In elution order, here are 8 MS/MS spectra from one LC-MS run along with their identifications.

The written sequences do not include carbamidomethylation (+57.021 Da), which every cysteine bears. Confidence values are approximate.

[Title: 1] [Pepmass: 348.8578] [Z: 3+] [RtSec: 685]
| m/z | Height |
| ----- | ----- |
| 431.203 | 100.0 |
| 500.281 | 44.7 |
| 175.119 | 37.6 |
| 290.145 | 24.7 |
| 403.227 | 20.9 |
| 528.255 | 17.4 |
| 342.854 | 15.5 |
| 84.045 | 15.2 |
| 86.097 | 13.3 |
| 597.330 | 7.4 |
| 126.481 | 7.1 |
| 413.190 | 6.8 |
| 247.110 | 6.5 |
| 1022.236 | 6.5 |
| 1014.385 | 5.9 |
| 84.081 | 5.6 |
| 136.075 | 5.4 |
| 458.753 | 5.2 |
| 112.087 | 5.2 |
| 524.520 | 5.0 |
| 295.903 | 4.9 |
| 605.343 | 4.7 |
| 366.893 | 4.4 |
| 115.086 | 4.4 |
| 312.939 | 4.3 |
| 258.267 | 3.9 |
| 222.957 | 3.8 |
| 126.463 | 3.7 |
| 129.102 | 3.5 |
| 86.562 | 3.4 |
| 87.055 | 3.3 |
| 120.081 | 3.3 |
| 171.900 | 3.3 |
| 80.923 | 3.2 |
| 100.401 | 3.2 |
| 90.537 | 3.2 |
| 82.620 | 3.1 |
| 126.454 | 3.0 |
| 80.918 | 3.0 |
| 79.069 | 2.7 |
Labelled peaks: y1 at 175.119, y2 at 290.145, y3 at 403.227, y4 at 500.281, y5 at 597.330, y7²⁺ at 458.753, b3-NH3 at 431.203, b4-NH3 at 528.255, precursor-H2O³⁺ at 342.854, immonium Q-NH3 at 84.045, immonium L/I at 86.097, immonium R-NH3 at 112.087, immonium Y at 136.075
Ranking:
1. QYRPPLDR - 99%
Molecular formula: C46H73N15O13
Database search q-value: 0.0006

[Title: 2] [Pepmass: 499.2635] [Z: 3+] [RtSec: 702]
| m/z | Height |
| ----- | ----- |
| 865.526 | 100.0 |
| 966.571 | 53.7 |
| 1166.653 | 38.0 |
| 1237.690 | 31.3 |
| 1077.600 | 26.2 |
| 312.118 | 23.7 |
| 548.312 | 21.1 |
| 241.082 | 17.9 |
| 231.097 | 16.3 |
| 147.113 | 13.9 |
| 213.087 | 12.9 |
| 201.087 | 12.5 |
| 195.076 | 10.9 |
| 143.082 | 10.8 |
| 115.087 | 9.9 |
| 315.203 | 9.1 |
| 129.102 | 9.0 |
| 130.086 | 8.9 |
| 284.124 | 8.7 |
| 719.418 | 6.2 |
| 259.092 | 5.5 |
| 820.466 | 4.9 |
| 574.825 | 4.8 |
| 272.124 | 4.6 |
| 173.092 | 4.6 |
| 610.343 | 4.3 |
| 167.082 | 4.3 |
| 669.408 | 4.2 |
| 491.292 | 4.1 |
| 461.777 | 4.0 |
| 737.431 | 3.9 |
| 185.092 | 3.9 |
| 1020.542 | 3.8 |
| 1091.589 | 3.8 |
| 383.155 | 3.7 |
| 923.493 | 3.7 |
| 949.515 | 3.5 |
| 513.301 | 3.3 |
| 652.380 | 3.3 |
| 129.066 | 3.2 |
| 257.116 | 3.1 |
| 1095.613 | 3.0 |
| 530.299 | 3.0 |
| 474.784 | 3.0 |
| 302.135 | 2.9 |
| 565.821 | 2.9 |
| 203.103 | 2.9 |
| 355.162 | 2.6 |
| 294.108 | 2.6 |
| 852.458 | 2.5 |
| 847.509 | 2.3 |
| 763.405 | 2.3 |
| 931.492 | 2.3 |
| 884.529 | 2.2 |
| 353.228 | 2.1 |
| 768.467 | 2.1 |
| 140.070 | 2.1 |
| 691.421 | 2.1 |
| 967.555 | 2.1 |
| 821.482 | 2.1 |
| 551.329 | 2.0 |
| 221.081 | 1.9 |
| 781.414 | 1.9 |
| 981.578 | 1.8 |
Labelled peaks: y1 at 147.113, y3 at 315.203, y5 at 513.301, y6 at 669.408, y7 at 768.467, y8 at 865.526, y9 at 966.571, y10 at 1095.613, y10²⁺ at 548.312, y11 at 1166.653, y12 at 1237.690, b2 at 259.092, y1-H2O at 129.102, y1-NH3 at 130.086, y6-NH3 at 652.380, y8-H2O at 847.509, y9-H2O²⁺ at 474.784, y10-H2O at 1077.600, y11-H2O²⁺ at 574.825, y12-H2O²⁺ at 610.343, b2-H2O at 241.082, b3-H2O at 312.118, b4-H2O at 383.155, a2 at 231.097, a3 at 302.135, internal AA-CO at 115.087, internal AA at 143.082, internal EA-CO at 173.092, internal EA at 201.087, internal EAA at 272.124, internal PVR at 353.228, internal PVRPT at 551.329
Ranking:
1. EEAAETPVRPTPAK - 99%
Molecular formula: C64H106N18O23
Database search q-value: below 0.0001

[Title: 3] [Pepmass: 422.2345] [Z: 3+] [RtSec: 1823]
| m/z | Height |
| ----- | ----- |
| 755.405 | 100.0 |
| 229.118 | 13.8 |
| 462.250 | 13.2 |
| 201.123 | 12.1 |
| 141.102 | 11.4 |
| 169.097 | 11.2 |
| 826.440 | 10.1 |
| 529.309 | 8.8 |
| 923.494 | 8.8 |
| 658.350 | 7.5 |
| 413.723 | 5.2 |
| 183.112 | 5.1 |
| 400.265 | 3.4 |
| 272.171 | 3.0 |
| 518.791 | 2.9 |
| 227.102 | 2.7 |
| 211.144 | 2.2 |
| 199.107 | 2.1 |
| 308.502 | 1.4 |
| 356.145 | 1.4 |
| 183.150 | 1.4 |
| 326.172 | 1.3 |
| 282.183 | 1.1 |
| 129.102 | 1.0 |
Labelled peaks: y2 at 272.171, y3 at 400.265, y4 at 529.309, y5 at 658.350, y6 at 755.405, y7 at 826.440, y7²⁺ at 413.723, y8 at 923.494, y8²⁺ at 462.250, y8³⁺ at 308.502, y9²⁺ at 518.791, b2 at 229.118, a2 at 201.123, internal PA-CO at 141.102, internal PA at 169.097, internal LP-CO at 183.150, internal PE-CO at 199.107, internal LP at 211.144, internal PE at 227.102, internal LPA at 282.183, internal DLP at 326.172, internal PEE at 356.145
Ranking:
1. LDLPAPEEKPR - 99%
Molecular formula: C56H93N15O18
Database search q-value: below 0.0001

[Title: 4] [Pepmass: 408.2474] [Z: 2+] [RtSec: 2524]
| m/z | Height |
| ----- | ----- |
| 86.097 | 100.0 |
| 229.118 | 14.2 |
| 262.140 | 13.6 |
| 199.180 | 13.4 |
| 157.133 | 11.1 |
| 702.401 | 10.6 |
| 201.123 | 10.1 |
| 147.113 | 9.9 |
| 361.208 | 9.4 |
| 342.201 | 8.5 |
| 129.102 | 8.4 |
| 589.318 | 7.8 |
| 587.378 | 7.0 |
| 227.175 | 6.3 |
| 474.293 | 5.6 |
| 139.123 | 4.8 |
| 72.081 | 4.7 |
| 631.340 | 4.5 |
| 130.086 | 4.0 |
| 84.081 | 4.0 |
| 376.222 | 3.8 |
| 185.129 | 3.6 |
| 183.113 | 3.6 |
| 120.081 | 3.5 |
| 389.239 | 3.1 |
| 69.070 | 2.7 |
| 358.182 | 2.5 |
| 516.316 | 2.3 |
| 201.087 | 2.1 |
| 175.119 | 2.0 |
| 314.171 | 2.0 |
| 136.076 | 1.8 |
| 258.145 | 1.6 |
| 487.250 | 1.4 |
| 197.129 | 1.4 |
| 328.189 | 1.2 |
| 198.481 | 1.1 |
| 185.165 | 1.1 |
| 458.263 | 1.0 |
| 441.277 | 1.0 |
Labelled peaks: y1 at 147.113, y2 at 262.140, y3 at 361.208, y4 at 474.293, y5 at 587.378, y6 at 702.401, b2 at 229.118, b3 at 342.201, y1-H2O at 129.102, y1-NH3 at 130.086, a2 at 201.123, internal LL-CO at 199.180, internal LL at 227.175, internal LVD at 328.189, immonium V at 72.081, immonium K-NH3 at 84.081, immonium L/I at 86.097
Ranking:
1. IDLLVDK - 99%
Molecular formula: C37H66N8O12
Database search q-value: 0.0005

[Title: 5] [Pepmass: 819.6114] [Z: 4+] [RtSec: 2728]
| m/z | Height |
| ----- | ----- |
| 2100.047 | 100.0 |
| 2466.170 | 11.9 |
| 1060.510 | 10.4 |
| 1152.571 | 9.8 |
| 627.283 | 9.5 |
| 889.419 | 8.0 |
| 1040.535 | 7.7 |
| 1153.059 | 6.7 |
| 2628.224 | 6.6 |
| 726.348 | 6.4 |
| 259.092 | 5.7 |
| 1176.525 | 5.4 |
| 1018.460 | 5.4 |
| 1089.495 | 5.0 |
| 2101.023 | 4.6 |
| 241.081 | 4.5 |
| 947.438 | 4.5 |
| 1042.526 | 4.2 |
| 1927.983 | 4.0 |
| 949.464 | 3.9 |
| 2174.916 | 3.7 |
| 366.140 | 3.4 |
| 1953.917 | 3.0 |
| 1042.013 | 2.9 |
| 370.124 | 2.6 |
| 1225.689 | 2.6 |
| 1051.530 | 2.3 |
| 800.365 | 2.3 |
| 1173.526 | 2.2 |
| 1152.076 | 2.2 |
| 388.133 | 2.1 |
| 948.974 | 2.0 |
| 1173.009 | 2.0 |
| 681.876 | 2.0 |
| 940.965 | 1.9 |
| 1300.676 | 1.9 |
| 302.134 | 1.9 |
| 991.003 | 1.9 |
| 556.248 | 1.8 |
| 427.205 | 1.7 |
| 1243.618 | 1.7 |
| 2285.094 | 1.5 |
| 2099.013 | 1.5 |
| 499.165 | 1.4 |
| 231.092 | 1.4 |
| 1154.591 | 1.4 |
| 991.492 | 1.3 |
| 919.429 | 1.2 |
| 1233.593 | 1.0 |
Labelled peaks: y3 at 427.205, y4 at 556.248, y5 at 627.283, y6 at 726.348, y7 at 889.419, y8 at 1018.460, y9 at 1089.495, y10 at 1176.525, y18 at 2174.916, y20²⁺ at 1173.009, b3 at 302.134
Ranking:
1. TAEEEEELGLTDM[+15.9949]KTENYSAEYVAERDH - 90%
Molecular formula: C136H207N35O57S
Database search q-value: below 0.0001

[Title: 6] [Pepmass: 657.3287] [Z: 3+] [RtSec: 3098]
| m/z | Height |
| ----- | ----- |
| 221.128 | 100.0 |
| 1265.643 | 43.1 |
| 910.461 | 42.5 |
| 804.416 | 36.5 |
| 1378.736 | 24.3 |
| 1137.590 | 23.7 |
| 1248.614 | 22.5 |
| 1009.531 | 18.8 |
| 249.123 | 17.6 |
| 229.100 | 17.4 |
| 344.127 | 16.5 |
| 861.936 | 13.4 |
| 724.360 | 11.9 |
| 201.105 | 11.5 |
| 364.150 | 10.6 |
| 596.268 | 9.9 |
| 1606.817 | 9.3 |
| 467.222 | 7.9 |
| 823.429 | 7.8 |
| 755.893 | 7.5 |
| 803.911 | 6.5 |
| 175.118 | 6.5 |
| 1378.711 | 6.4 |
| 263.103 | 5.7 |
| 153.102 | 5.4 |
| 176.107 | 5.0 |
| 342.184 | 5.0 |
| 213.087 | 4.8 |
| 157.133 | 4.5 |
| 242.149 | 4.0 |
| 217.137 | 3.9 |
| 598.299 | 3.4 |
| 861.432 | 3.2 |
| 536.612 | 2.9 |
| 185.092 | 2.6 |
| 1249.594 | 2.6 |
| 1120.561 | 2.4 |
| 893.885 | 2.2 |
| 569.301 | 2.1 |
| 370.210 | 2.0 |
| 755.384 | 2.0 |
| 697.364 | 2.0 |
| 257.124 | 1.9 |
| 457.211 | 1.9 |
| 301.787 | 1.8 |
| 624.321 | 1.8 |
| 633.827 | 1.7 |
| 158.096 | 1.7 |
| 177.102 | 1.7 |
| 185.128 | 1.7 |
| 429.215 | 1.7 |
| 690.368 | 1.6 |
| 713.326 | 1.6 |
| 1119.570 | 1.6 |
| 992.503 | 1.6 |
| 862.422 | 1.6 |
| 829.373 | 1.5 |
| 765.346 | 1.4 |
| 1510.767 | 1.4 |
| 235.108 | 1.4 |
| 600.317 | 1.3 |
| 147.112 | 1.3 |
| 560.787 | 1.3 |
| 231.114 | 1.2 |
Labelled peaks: y1 at 175.118, y3 at 467.222, y4 at 596.268, y5 at 724.360, y6 at 823.429, y7 at 910.461, y8 at 1009.531, y9 at 1137.590, y9²⁺ at 569.301, y10 at 1265.643, y11 at 1378.736, y12²⁺ at 755.384, y13 at 1606.817, y13²⁺ at 803.911, y14²⁺ at 861.432, b2 at 249.123, b3 at 364.150, y8-NH3 at 992.503, y9-H2O at 1119.570, y9-NH3 at 1120.561, y9-NH3²⁺ at 560.787, y10-NH3 at 1248.614, y10-H2O²⁺ at 624.321, b2-H2O at 231.114, a2 at 221.128, internal DP-CO at 185.092, internal PM-CO at 201.105, internal DP at 213.087, internal PM at 229.100, internal FD-CO at 235.108, internal IQ at 242.149, internal QQ at 257.124, internal FD at 263.103, internal PMI at 342.184, internal DPM at 344.127, internal IQQ at 370.210, internal DPMI at 457.211, internal PMIQQ at 598.299, internal PMIQQV at 697.364
Ranking:
1. TFDPMIQQVSVKEYER - 99%
Molecular formula: C87H136N22O28S
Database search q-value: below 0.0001

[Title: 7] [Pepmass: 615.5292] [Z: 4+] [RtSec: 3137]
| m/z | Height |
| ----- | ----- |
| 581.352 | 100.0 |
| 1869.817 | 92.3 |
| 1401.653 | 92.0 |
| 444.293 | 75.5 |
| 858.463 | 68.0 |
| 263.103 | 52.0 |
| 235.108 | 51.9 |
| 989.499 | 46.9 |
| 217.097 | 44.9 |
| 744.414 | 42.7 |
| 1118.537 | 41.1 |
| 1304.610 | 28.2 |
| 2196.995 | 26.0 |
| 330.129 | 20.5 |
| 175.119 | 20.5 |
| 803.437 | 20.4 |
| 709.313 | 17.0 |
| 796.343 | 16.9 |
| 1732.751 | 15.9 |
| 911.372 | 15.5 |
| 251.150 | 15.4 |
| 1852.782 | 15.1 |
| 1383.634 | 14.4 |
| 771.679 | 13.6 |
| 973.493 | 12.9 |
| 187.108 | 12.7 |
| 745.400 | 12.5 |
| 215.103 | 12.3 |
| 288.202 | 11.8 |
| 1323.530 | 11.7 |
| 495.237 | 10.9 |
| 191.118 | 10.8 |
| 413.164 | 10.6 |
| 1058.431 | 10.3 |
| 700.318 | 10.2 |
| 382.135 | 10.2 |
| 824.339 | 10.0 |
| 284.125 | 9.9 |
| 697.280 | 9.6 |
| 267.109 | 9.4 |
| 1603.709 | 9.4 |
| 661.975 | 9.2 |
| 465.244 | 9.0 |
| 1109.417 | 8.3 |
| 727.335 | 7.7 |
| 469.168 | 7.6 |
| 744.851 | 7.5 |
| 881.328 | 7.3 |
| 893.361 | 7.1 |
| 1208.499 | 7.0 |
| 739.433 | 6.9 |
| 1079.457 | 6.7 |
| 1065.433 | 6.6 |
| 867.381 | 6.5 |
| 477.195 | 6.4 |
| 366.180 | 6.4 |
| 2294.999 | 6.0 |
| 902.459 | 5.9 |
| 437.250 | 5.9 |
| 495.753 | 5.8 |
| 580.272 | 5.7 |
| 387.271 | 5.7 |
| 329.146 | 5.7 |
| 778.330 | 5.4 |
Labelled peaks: y1 at 175.119, y2 at 288.202, y3 at 387.271, y4 at 444.293, y5 at 581.352, y6 at 744.414, y7 at 858.463, y8 at 989.499, y9 at 1118.537, y11 at 1304.610, y12 at 1401.653, y13²⁺ at 744.851, y14 at 1603.709, y15 at 1732.751, y16 at 1869.817, y19 at 2196.995, b2 at 263.103, b4 at 477.195, b6 at 727.335, b9 at 1058.431, y12-H2O at 1383.634, y16-NH3 at 1852.782, y20-NH3 at 2294.999, b12-H2O at 1323.530, a2 at 235.108, internal DV-CO at 187.108, internal DV at 215.103, internal IH at 251.150, internal HE at 267.109, internal PGE at 284.125, internal DVD at 330.129, internal DIH at 366.180, internal HED at 382.135, internal PGEE at 413.164, internal VDIH at 465.244, internal HEDS at 469.168
Ranking:
1. FDVDIHEDSPGEEMNYHGVLR - 99%
Molecular formula: C106H155N29O37S
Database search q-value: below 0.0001

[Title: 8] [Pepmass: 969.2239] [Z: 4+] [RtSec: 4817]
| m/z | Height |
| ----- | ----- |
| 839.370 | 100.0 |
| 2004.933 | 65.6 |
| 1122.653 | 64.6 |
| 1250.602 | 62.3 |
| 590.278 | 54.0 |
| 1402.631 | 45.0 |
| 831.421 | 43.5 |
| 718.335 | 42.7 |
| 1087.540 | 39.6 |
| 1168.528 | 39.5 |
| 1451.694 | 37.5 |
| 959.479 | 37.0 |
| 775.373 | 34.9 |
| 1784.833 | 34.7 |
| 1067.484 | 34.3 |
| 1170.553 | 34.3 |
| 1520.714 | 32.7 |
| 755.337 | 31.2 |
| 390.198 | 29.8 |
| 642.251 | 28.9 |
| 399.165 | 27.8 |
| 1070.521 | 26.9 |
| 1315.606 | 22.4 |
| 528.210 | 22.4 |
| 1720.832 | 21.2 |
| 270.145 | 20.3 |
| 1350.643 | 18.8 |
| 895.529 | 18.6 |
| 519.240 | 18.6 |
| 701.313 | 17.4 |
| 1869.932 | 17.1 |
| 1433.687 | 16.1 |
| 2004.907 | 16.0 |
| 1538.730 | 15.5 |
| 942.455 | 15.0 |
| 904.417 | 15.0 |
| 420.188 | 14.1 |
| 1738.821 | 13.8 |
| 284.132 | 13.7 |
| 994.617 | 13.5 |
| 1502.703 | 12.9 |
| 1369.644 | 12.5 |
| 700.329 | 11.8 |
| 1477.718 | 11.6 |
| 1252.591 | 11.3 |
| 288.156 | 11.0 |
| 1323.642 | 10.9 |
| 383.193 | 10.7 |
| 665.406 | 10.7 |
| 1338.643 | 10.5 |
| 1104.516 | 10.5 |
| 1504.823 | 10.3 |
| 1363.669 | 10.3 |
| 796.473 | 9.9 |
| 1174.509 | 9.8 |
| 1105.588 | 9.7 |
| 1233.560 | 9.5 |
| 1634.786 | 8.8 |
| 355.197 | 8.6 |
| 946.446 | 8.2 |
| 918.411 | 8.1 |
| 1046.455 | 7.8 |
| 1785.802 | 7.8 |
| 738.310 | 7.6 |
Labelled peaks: y3 at 390.198, y4 at 519.240, y5 at 590.278, y6 at 718.335, y7 at 831.421, y8 at 959.479, y9 at 1087.540, y10 at 1250.602, y11 at 1363.669, y12 at 1477.718, y16 at 2004.933, b3 at 288.156, b12 at 1170.553, b19 at 1869.932, y6-H2O at 700.329, y6-NH3 at 701.313, y8-NH3 at 942.455, y9-NH3 at 1070.521, y10-NH3 at 1233.560, b3-H2O at 270.145, b14-H2O at 1350.643, b15-H2O at 1451.694, b16-H2O at 1538.730, internal PWD at 399.165, internal YQQ at 420.188, internal PWDE at 528.210, internal PWDEN at 642.251, internal PWDENL at 755.337
Ranking:
1. SSIAAGM[+15.9949]IATHNPTTSLSLPWDENLYQQLQAENEK - 90%
Molecular formula: C167H261N45O59S
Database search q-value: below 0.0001
Probable second peptide in the scan: TDLKPLQVVQPEGVSFTVEPFSEM[+15.9949]GR [z=3] - y7 at 839.370, b8 at 895.529, y9 at 1067.484, b10 at 1122.653, y10 at 1168.528, y11 at 1315.606, y12 at 1402.631

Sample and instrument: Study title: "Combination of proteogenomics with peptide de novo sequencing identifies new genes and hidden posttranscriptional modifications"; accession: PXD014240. Organism(s): Sordaria macrospora. Sample conditions: strain: R19027 (wild type); genotype: wild type; genome: PRJNA391581; material: mycelium; time: 7 days; medium: BMM liquid medium; method: trypsin digestion, pH 8. Protease used: trypsin.